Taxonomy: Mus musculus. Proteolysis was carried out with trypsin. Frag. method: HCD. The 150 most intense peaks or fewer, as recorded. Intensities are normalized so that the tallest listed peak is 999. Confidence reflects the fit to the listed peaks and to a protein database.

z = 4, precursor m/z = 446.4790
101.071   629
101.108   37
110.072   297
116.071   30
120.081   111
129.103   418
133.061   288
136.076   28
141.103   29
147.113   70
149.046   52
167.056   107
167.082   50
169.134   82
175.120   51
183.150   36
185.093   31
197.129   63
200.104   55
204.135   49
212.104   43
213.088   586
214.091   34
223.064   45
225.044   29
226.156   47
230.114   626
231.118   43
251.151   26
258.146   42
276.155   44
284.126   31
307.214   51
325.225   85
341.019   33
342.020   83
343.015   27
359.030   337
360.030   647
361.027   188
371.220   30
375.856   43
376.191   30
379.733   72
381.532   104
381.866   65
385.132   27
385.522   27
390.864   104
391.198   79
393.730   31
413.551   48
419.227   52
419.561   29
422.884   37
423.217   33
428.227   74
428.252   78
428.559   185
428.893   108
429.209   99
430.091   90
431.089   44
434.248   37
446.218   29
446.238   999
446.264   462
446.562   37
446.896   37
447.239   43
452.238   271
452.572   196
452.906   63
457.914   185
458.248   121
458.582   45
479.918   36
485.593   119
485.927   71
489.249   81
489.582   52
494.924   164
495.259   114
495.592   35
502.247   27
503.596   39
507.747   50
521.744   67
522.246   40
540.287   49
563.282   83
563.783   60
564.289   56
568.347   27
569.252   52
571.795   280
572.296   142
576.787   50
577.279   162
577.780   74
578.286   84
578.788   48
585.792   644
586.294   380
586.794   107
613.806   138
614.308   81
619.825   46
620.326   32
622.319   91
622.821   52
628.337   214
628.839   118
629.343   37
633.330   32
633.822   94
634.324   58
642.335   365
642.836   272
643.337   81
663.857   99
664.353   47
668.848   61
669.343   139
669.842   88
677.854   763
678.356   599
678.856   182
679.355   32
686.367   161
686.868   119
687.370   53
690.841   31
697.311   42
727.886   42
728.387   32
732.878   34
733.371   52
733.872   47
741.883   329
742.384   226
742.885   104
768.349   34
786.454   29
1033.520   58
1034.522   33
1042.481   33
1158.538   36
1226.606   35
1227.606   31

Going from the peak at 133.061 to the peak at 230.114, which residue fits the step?
Here the gap is 97.053, a match for proline (P) with its residue mass of 97.053.

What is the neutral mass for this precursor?
Computed: 1781.887 Da. Method: (m/z − 1.00728) × 4.

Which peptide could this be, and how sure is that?
KPVKDFASC(+57.02)HLAQAPN (99%)

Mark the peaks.
mz,ion
133.061,y1
230.114,y2
429.209,y4
226.156,b2
325.225,b3
568.347,b5
786.454,b7
393.730,b7++
1033.520,b9
585.792,b10++
390.864,b10+++
642.335,b11++
428.559,b11+++
677.854,b12++
452.238,b12+++
741.883,b13++
494.924,b13+++
212.104,y2-H2O
213.088,y2-NH3
284.126,y3-NH3
733.371,y7-NH3
307.214,b3-H2O
576.787,b10-H2O++
577.279,b10-NH3++
633.330,b11-H2O++
633.822,b11-NH3++
668.848,b12-H2O++
669.343,b12-NH3++
732.878,b13-H2O++
101.108,a1
169.134,PV-CO internal
197.129,PV internal
200.104,AQ internal
251.151,HL internal
385.132,SC(+57.02)H internal
391.198,KDF internal
101.071,Q immonium
110.072,H immonium
120.081,F immonium
214.091,y2-NH3 M+1
231.118,y2 M+1
428.893,b11+++ M+1
452.572,b12+++ M+1
452.906,b12+++ M+2
495.259,b13+++ M+1
495.592,b13+++ M+2
577.780,b10-NH3++ M+1
578.286,b10-NH3++ M+2
578.788,b10-NH3++ M+3
586.294,b10++ M+1
586.794,b10++ M+2
634.324,b11-NH3++ M+1
642.836,b11++ M+1
643.337,b11++ M+2
669.842,b12-NH3++ M+1
678.356,b12++ M+1
678.856,b12++ M+2
679.355,b12++ M+3
742.384,b13++ M+1
742.885,b13++ M+2
1034.522,b9 M+1

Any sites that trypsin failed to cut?
Yes; the enzyme missed 1, after K4.